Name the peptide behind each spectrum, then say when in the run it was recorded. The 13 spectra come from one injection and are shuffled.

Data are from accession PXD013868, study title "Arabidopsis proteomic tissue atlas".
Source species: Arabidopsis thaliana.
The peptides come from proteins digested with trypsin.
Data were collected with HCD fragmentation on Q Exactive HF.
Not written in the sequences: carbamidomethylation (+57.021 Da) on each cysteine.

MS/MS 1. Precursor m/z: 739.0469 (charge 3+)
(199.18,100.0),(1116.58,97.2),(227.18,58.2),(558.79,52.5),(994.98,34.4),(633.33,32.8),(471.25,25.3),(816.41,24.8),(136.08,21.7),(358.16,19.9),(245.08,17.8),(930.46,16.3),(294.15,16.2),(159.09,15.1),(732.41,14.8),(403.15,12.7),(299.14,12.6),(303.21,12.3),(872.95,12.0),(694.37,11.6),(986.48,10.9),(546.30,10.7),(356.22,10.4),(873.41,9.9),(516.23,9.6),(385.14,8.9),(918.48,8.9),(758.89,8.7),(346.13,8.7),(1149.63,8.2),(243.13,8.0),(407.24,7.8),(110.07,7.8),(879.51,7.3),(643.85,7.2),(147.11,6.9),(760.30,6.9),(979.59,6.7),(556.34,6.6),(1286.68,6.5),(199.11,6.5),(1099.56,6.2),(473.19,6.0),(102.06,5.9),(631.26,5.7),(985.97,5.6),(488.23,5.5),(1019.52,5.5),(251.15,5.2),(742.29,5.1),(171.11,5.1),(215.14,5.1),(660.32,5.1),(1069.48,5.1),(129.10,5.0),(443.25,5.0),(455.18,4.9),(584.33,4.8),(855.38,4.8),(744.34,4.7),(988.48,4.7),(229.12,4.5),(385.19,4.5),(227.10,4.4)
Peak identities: 147.11 is y1+ | 303.21 is y2+ | 546.30 is y5+ | 633.33 is y6+ | 732.41 is y7+ | 918.48 is y8+ | 1019.52 is y9+ | 1116.58 is y10+ | 558.79 is y10++ | 1286.68 is y12+ | 643.85 is y12++ | 694.37 is y13++ | 758.89 is y14++ | 816.41 is y15++ | 872.95 is y16++ | 930.46 is y17++ | 994.98 is y18++ | 227.18 is b2+ | 356.22 is b3+ | 471.25 is b4+ | 584.33 is b5+ | 986.48 is b9+ | 1099.56 is b10+ | 129.10 is y1-H2O+ | 985.97 is y18-H2O++ | 199.18 is a2+ | 443.25 is a4+ | 556.34 is a5+ | 171.11 is internal-GI | 199.11 is internal-PT | 215.14 is internal-LE-CO | 229.12 is internal-DI | 243.13 is internal-LE | 245.08 is internal-ED | 346.13 is internal-DET | 358.16 is internal-LED | 385.19 is internal-PTW | 403.15 is internal-DETG | 473.19 is internal-EDID | 102.06 is imm(E) | 159.09 is imm(W)
Candidates: {"LLEDIDETGIPTWVSGADRK": "99%"}
RT: 92.5 min

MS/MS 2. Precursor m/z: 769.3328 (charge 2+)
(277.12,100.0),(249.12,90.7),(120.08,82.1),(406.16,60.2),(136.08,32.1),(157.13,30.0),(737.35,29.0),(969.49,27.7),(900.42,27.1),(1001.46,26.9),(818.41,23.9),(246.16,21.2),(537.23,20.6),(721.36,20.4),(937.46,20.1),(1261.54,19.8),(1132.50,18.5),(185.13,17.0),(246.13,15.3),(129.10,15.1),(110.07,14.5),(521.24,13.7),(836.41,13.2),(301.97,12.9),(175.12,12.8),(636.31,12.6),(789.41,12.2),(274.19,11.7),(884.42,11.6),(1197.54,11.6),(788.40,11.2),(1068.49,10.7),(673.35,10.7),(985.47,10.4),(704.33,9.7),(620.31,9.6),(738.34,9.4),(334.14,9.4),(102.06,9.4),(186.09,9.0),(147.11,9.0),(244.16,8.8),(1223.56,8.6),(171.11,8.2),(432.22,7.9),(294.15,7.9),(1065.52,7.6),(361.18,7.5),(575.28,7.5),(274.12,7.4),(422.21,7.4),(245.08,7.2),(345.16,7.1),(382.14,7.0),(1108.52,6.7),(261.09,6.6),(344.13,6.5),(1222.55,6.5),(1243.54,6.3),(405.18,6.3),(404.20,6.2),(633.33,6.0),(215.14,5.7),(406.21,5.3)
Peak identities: 147.11 is y1+ | 294.15 is y2+ | 422.21 is y3+ | 537.23 is y4+ | 737.35 is y6+ | 900.42 is y7+ | 1001.46 is y8+ | 1132.50 is y9+ | 1261.54 is y10+ | 277.12 is b2+ | 406.16 is b3+ | 129.10 is y1-H2O+ | 404.20 is y3-H2O+ | 405.18 is y3-NH3+ | 673.35 is y6-CH4SO+ | 836.41 is y7-CH4SO+ | 937.46 is y8-CH4SO+ | 1197.54 is y10-CH4SO+ | 1243.54 is y10-H2O+ | 249.12 is a2+ | 261.09 is internal-EM | 102.06 is imm(E) | 120.08 is imm(F) | 136.08 is imm(Y)
Candidates: {"FEEMTYTVDQM[+15.9949]K": "99%"}
RT: 70.5 min

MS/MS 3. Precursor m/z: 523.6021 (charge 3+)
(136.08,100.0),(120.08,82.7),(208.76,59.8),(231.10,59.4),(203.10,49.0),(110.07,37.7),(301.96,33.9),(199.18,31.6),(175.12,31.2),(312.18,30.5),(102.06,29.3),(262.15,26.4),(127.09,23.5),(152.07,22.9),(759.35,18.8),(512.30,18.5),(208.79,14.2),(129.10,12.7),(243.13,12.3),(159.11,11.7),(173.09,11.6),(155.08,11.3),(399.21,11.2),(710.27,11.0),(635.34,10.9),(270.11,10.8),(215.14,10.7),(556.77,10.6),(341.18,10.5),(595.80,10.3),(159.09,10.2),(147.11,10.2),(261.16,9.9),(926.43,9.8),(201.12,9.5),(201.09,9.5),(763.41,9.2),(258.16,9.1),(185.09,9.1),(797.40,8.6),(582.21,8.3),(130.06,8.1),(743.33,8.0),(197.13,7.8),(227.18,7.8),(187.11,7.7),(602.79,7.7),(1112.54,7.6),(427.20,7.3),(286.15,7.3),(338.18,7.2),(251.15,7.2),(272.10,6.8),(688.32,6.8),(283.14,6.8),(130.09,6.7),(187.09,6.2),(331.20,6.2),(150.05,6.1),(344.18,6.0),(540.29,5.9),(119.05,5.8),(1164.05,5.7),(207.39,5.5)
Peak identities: 175.12 is y1+ | 312.18 is y2+ | 427.20 is y3+ | 540.29 is y4+ | 797.40 is y6+ | 926.43 is y7+ | 1112.54 is y9+ | 556.77 is y9++ | 231.10 is b2+ | 344.18 is b3+ | 203.10 is a2+ | 102.06 is imm(E) | 110.07 is imm(H)
Candidates: {"TELLSVEEQIDHR": "99%"}
RT: 71.8 min

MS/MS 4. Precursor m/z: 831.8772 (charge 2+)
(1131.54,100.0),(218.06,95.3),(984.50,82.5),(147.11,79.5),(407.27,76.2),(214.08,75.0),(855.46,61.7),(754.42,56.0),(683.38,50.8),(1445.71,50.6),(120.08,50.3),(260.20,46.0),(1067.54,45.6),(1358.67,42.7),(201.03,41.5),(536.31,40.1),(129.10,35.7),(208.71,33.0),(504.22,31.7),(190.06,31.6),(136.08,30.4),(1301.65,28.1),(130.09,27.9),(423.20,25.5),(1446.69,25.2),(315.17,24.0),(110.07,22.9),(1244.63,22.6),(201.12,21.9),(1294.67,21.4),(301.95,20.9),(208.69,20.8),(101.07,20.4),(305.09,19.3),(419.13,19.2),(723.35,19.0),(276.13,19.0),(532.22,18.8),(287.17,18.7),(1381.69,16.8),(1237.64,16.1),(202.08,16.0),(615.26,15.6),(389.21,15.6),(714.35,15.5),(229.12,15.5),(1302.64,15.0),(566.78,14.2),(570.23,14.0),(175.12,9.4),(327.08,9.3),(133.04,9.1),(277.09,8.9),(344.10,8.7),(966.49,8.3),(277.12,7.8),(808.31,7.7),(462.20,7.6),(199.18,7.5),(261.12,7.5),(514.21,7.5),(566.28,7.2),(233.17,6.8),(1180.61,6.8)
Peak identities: 147.11 is y1+ | 260.20 is y2+ | 407.27 is y3+ | 536.31 is y4+ | 683.38 is y5+ | 754.42 is y6+ | 855.46 is y7+ | 984.50 is y8+ | 1131.54 is y9+ | 566.28 is y9++ | 1244.63 is y10+ | 1301.65 is y11+ | 1358.67 is y12+ | 1445.71 is y13+ | 723.35 is y13++ | 218.06 is b2+ | 305.09 is b3+ | 419.13 is b5+ | 532.22 is b6+ | 808.31 is b8+ | 129.10 is y1-H2O+ | 130.09 is y1-NH3+ | 966.49 is y8-H2O+ | 1067.54 is y9-CH4SO+ | 1294.67 is y12-CH4SO+ | 714.35 is y13-H2O++ | 344.10 is b4-H2O+ | 514.21 is b6-H2O+ | 615.26 is b7-CH4SO+ | 190.06 is a2+ | 504.22 is a6+ | 202.08 is internal-SGG | 277.09 is internal-M[+15.9949]E | 277.12 is internal-FE | 315.17 is internal-SGGL | 120.08 is imm(F) | 133.04 is imm(C(cam))
Candidates: {"GCSGGLM[+15.9949]ETAFEFIK": "99%"}
RT: 93.3 min

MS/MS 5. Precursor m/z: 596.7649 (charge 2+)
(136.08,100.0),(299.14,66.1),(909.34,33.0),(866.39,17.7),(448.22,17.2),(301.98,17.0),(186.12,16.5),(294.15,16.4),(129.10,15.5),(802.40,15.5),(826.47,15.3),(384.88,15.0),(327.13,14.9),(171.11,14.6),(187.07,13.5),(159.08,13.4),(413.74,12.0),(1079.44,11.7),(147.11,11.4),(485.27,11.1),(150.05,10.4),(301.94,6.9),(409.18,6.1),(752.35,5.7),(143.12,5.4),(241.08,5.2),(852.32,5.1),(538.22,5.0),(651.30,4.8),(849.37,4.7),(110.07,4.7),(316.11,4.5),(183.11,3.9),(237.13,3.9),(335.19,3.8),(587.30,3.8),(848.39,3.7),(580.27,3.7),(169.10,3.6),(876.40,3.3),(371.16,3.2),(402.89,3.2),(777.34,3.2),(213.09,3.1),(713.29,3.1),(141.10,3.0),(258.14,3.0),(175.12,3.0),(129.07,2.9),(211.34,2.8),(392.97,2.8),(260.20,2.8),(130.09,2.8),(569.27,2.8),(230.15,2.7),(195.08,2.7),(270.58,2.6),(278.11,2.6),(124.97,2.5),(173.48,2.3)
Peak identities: 147.11 is y1+ | 294.15 is y2+ | 409.18 is y3+ | 538.22 is y4+ | 651.30 is y5+ | 752.35 is y6+ | 866.39 is y7+ | 327.13 is b2+ | 129.10 is y1-H2O+ | 130.09 is y1-NH3+ | 230.15 is y2-CH4SO+ | 587.30 is y5-CH4SO+ | 802.40 is y7-CH4SO+ | 848.39 is y7-H2O+ | 849.37 is y7-NH3+ | 299.14 is a2+ | 278.11 is internal-YN | 136.08 is imm(Y)
Candidates: {"YYNTIEDM[+15.9949]K": "99%"}
RT: 40.2 min

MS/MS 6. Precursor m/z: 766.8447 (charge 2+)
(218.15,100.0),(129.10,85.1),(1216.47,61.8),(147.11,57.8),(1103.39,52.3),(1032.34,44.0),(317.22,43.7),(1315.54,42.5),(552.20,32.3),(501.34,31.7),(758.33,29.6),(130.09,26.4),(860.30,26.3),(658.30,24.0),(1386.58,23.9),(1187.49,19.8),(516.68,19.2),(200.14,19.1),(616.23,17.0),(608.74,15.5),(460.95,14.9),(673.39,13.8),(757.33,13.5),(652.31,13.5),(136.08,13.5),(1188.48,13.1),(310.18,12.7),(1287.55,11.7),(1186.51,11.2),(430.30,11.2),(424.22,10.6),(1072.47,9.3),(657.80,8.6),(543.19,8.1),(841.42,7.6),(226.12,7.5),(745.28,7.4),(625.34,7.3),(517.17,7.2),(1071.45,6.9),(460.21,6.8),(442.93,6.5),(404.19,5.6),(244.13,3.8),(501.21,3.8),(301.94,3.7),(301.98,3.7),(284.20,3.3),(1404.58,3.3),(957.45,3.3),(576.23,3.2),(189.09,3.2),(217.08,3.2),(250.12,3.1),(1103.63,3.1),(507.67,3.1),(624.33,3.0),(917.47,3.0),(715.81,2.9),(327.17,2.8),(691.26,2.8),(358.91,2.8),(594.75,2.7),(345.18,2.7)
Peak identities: 147.11 is y1+ | 218.15 is y2+ | 317.22 is y3+ | 430.30 is y4+ | 501.34 is y5+ | 673.39 is y7+ | 917.47 is y9+ | 652.31 is y12++ | 501.21 is b4+ | 616.23 is b5+ | 745.28 is b6+ | 860.30 is b7+ | 1032.34 is b9+ | 516.68 is b9++ | 1103.39 is b10+ | 552.20 is b10++ | 1216.47 is b11+ | 608.74 is b11++ | 1315.54 is b12+ | 1386.58 is b13+ | 129.10 is y1-H2O+ | 130.09 is y1-NH3+ | 200.14 is y2-H2O+ | 507.67 is b9-H2O++ | 543.19 is b10-H2O++ | 1188.48 is a11+ | 1287.55 is a12+ | 758.33 is parent-NH3++ | 284.20 is internal-ALV
Candidates: {"NDRDDEDGDALVAK": "99%"}
Likely co-fragmented peptide: TDKDDDTDSLNYK (2+), giving 217.08 is b2+ | 310.18 is y2+ | 345.18 is b3+ | 424.22 is y3+ | 460.21 is b4+ | 624.33 is y5+
RT: 34.6 min

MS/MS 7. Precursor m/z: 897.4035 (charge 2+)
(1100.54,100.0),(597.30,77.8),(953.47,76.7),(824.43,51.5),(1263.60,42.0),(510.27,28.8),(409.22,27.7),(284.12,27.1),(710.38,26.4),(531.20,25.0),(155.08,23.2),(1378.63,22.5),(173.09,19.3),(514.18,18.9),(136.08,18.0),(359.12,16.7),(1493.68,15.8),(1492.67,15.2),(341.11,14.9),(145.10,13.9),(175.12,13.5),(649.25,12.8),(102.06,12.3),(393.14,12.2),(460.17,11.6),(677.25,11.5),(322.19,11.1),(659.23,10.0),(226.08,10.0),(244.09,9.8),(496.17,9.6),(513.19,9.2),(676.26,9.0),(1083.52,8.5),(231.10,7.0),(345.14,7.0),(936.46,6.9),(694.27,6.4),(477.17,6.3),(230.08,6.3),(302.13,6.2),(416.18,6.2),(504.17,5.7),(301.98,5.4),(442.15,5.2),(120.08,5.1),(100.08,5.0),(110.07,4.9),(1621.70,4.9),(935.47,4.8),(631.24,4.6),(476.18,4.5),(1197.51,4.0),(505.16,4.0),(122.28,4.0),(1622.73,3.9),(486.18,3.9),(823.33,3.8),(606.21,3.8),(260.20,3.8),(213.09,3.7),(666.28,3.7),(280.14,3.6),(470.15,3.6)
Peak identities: 175.12 is y1+ | 322.19 is y2+ | 409.22 is y3+ | 510.27 is y4+ | 597.30 is y5+ | 710.38 is y6+ | 824.43 is y7+ | 953.47 is y8+ | 1100.54 is y9+ | 1263.60 is y10+ | 1378.63 is y11+ | 1492.67 is y12+ | 1621.70 is y13+ | 173.09 is b2+ | 302.13 is b3+ | 416.18 is b4+ | 531.20 is b5+ | 694.27 is b6+ | 1197.51 is b10+ | 1083.52 is y9-NH3+ | 155.08 is b2-H2O+ | 284.12 is b3-H2O+ | 513.19 is b5-H2O+ | 514.18 is b5-NH3+ | 676.26 is b6-H2O+ | 677.25 is b6-NH3+ | 823.33 is b7-H2O+ | 145.10 is a2+ | 666.28 is a6+ | 213.09 is internal-TE-H2O | 226.08 is internal-EN-H2O | 230.08 is internal-ND | 231.10 is internal-TE | 244.09 is internal-EN | 341.11 is internal-END-H2O | 345.14 is internal-TEN | 359.12 is internal-END | 393.14 is internal-NDY | 460.17 is internal-TEND | 102.06 is imm(E) | 120.08 is imm(F) | 136.08 is imm(Y) | 1493.68 is y12+ 13C
Candidates: {"ATENDYFENLSTSFR": "99%"}
RT: 90.0 min

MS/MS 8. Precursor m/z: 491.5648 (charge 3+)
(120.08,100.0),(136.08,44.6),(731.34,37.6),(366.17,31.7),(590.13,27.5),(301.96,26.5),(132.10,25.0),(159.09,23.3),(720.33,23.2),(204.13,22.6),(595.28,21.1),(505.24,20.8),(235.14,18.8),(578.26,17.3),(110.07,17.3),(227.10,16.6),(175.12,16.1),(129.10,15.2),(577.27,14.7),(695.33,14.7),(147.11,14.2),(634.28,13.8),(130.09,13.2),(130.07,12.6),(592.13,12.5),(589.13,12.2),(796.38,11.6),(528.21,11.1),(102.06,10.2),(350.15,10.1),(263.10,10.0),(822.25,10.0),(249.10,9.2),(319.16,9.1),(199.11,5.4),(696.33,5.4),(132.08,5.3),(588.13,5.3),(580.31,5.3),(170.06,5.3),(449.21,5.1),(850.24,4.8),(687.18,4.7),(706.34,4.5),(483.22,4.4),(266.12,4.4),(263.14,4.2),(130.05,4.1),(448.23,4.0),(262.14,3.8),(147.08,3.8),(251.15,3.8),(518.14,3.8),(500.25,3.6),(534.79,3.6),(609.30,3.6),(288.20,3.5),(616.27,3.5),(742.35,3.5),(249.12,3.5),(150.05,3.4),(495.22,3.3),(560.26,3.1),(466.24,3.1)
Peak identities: 147.11 is y1+ | 204.13 is y2+ | 319.16 is y3+ | 505.24 is y4+ | 634.28 is y5+ | 731.34 is y6+ | 366.17 is y6++ | 266.12 is b2+ | 466.24 is b4+ | 595.28 is b5+ | 742.35 is b6+ | 129.10 is y1-H2O+ | 130.09 is y1-NH3+ | 616.27 is y5-H2O+ | 495.22 is y8-H2O++ | 249.10 is b2-NH3+ | 350.15 is b3-NH3+ | 448.23 is b4-H2O+ | 449.21 is b4-NH3+ | 577.27 is b5-H2O+ | 578.26 is b5-NH3+ | 199.11 is internal-PE-CO | 227.10 is internal-PE | 528.21 is internal-PEWD | 102.06 is imm(E) | 110.07 is imm(H) | 120.08 is imm(F) | 159.09 is imm(W)
Candidates: {"QHTVEFPEWDGK": "99%"}
RT: 68.0 min

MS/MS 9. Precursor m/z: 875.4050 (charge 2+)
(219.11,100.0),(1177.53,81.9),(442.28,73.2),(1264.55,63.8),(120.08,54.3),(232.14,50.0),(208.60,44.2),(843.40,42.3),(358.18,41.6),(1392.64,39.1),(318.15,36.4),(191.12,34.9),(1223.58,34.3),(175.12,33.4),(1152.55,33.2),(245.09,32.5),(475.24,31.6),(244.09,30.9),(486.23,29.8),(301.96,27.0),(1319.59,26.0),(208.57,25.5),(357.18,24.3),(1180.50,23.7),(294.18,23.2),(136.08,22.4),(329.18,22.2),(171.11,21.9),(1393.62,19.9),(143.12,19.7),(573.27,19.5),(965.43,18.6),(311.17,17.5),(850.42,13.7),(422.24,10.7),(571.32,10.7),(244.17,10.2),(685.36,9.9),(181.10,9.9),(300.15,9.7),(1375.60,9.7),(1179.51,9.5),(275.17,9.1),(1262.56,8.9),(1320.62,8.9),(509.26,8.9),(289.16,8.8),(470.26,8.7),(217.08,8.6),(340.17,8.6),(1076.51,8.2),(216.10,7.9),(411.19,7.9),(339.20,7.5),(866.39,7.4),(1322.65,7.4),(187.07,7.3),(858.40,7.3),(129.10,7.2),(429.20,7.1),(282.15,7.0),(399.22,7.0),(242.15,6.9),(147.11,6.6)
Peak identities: 175.12 is y1+ | 289.16 is y2+ | 475.24 is y3+ | 850.42 is y6+ | 1177.53 is y9+ | 1264.55 is y10+ | 1392.64 is y11+ | 245.09 is b2+ | 358.18 is b3+ | 486.23 is b4+ | 573.27 is b5+ | 1375.60 is y11-NH3+ | 181.10 is b2-CH4SO+ | 294.18 is b3-CH4SO+ | 340.17 is b3-H2O+ | 422.24 is b4-CH4SO+ | 843.40 is parent-CH4SO++ | 866.39 is parent-H2O++ | 311.17 is internal-LQS-H2O | 329.18 is internal-LQS | 339.20 is internal-PLQ | 120.08 is imm(F)
Candidates: {"M[+15.9949]PLQSPDDEFVWNR": "90%"}
RT: 79.4 min

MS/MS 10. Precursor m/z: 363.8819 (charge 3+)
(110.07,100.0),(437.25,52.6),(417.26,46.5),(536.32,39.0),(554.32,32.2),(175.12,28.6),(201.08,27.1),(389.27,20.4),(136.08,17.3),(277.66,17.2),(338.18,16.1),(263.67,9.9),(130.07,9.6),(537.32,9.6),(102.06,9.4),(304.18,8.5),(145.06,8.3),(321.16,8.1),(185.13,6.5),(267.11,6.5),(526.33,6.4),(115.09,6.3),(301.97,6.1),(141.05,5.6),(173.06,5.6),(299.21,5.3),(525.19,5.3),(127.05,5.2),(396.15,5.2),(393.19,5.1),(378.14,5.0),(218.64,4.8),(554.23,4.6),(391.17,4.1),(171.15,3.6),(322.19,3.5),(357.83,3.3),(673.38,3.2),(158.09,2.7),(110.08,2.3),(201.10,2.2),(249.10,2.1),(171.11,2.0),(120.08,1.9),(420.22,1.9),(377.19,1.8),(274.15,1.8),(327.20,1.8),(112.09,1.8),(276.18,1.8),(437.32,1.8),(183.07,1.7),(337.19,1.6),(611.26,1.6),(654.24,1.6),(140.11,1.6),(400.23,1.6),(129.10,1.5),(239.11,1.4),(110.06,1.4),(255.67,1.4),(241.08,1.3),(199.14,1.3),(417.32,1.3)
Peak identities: 175.12 is y1+ | 338.18 is y2+ | 437.25 is y3+ | 536.32 is y4+ | 673.38 is y5+ | 337.19 is y5++ | 304.18 is b2+ | 417.26 is b3+ | 554.32 is b4+ | 277.66 is b4++ | 327.20 is b5++ | 158.09 is y1-NH3+ | 321.16 is y2-NH3+ | 420.22 is y3-NH3+ | 400.23 is b3-NH3+ | 276.18 is a2+ | 389.27 is a3+ | 526.33 is a4+ | 171.15 is internal-VV-CO | 199.14 is internal-VV | 110.07 is imm(H) | 112.09 is imm(R-NH3) | 120.08 is imm(F) | 136.08 is imm(Y)
Candidates: {"RFLHVVYR": "99%"}
RT: 44.8 min

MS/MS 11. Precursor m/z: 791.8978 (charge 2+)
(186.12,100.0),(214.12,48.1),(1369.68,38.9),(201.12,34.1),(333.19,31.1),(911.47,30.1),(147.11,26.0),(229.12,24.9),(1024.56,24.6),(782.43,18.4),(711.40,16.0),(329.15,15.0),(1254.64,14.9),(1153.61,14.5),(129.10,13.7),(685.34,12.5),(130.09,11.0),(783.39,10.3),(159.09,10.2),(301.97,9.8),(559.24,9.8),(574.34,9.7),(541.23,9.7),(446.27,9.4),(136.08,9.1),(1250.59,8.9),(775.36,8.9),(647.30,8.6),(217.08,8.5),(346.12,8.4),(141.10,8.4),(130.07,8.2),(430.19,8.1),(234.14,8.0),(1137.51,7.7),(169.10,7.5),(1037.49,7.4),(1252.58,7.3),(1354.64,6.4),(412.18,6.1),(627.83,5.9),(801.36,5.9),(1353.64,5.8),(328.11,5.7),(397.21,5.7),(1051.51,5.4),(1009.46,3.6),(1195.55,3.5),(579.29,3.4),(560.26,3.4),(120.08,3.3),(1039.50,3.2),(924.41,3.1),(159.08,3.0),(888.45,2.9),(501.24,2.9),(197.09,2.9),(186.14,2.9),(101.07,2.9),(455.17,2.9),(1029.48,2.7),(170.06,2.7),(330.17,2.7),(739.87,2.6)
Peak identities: 147.11 is y1+ | 333.19 is y2+ | 446.27 is y3+ | 574.34 is y4+ | 711.40 is y5+ | 782.43 is y6+ | 911.47 is y7+ | 1024.56 is y8+ | 1153.61 is y9+ | 1254.64 is y10+ | 627.83 is y10++ | 1369.68 is y11+ | 685.34 is y11++ | 214.12 is b2+ | 329.15 is b3+ | 430.19 is b4+ | 559.24 is b5+ | 801.36 is b7+ | 1009.46 is b9+ | 1137.51 is b10+ | 1250.59 is b11+ | 129.10 is y1-H2O+ | 130.09 is y1-NH3+ | 197.09 is b2-NH3+ | 412.18 is b4-H2O+ | 541.23 is b5-H2O+ | 560.26 is b10-H2O++ | 186.12 is a2+ | 217.08 is internal-DT | 328.11 is internal-DTE-H2O | 346.12 is internal-DTE | 101.07 is imm(Q) | 159.09 is imm(W)
Candidates: {"NVDTEIEAHQLWK": "99%"}
RT: 71.2 min

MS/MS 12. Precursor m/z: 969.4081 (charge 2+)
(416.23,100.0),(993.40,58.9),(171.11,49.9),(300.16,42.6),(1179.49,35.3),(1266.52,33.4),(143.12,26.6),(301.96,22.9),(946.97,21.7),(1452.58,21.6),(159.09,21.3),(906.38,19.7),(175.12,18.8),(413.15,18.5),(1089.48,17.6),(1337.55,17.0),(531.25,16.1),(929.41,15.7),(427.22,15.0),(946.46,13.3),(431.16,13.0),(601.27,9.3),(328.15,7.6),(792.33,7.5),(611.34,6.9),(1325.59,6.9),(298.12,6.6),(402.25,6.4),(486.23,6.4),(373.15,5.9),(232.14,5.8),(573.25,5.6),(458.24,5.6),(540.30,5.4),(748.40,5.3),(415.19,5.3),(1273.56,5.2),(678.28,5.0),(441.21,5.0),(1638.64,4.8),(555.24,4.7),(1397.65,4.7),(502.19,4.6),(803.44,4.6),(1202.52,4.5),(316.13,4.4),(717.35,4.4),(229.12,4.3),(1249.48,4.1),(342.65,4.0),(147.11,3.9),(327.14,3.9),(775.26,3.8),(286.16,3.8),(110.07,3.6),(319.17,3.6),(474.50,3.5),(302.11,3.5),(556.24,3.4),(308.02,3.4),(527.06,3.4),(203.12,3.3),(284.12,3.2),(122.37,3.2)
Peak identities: 175.12 is y1+ | 232.14 is y2+ | 319.17 is y3+ | 416.23 is y4+ | 531.25 is y5+ | 678.28 is y6+ | 792.33 is y7+ | 906.38 is y8+ | 993.40 is y9+ | 1179.49 is y10+ | 1266.52 is y11+ | 1337.55 is y12+ | 1452.58 is y13+ | 171.11 is b2+ | 300.16 is b3+ | 929.41 is y9-CH4SO+ | 1202.52 is y11-CH4SO+ | 1249.48 is y11-NH3+ | 1273.56 is y12-CH4SO+ | 143.12 is a2+ | 229.12 is internal-VE | 298.12 is internal-EW-H2O | 302.11 is internal-WD | 316.13 is internal-EW | 373.15 is internal-WDA | 413.15 is internal-EWD-H2O | 431.16 is internal-EWD | 502.19 is internal-EWDA | 159.09 is imm(W)
Candidates: {"AVEWDASWSNNM[+15.9949]DPSGR": "99%"}
RT: 70.8 min

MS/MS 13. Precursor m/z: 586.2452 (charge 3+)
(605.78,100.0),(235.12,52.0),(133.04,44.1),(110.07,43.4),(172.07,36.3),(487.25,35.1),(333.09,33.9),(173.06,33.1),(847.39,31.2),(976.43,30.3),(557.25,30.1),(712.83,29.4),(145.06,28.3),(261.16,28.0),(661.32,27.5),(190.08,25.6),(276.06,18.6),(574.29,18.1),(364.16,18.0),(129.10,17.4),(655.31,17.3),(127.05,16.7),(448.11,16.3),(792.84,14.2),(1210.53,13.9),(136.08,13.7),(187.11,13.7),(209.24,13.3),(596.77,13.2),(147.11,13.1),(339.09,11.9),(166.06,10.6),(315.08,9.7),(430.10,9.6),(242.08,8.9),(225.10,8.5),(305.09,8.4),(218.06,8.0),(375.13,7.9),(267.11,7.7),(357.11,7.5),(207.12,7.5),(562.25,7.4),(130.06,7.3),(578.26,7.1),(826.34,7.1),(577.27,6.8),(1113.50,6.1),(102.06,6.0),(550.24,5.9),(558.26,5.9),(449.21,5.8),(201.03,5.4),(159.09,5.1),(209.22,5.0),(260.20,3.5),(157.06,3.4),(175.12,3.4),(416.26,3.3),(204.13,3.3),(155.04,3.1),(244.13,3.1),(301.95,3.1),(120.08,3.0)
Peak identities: 147.11 is y1+ | 204.13 is y2+ | 261.16 is y3+ | 487.25 is y5+ | 244.13 is y5++ | 574.29 is y6+ | 661.32 is y7+ | 847.39 is y8+ | 976.43 is y9+ | 1113.50 is y10+ | 557.25 is y10++ | 605.78 is y11++ | 655.31 is y12++ | 712.83 is y13++ | 792.84 is y14++ | 173.06 is b2+ | 333.09 is b3+ | 448.11 is b4+ | 129.10 is y1-H2O+ | 187.11 is y2-NH3+ | 596.77 is y11-H2O++ | 155.04 is b2-H2O+ | 315.08 is b3-H2O+ | 430.10 is b4-H2O+ | 145.06 is a2+ | 305.09 is a3+ | 207.12 is internal-PH-CO | 218.06 is internal-GC | 235.12 is internal-PH | 267.11 is internal-HE | 276.06 is internal-CD | 364.16 is internal-PHE | 375.13 is internal-CDV | 449.21 is internal-DVPH | 550.24 is internal-PHEW | 102.06 is imm(E) | 110.07 is imm(H) | 133.04 is imm(C(cam)) | 159.09 is imm(W)
Candidates: {"DGCDVPHEWSSPEGGK": "99%"}
RT: 49.5 min